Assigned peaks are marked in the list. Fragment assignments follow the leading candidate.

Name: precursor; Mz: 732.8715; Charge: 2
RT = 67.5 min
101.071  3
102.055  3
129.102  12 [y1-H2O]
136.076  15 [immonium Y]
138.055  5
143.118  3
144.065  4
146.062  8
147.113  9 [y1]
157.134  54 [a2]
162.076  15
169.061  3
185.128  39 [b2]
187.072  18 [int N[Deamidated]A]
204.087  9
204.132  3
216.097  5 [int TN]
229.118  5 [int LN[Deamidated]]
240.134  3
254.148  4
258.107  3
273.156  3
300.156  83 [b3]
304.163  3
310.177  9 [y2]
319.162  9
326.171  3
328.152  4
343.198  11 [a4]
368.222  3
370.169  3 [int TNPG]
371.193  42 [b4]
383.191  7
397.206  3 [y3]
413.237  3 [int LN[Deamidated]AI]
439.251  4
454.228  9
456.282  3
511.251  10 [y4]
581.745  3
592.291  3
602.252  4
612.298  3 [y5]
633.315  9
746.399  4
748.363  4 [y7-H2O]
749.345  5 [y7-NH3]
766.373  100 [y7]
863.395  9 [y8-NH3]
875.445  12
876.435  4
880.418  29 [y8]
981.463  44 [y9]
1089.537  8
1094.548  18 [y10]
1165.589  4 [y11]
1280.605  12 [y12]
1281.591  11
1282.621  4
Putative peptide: ALN[Deamidated]AITNPGTNSYK - 0.99
PTMs: deamidation on N3

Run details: Cleaved with trypsin. Instrument = Q Exactive HF; fragmentation = HCD.